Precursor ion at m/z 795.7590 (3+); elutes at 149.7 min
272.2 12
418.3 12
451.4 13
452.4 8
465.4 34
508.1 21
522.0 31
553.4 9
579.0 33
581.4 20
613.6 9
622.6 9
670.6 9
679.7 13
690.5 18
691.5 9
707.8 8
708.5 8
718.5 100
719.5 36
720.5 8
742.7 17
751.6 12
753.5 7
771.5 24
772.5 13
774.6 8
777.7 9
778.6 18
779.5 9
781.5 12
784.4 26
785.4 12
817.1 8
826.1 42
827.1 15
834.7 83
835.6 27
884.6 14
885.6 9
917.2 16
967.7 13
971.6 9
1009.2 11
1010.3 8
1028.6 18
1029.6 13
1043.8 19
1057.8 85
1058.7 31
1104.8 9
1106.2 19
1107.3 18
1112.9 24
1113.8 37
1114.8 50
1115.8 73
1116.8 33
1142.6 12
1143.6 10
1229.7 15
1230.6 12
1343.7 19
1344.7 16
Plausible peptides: no peptide assigned
Measured neutral mass: 2384.255 Da

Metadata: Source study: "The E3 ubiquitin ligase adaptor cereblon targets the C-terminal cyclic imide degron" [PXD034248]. The sample analysed here came from Homo sapiens. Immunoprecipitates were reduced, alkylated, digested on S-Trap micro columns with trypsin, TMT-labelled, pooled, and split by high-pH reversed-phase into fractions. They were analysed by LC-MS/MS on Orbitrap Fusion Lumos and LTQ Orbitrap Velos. The protein sample was treated with trypsin for digestion. Fragmentation was done with CID. Fragment tolerance: 0.5 m/z.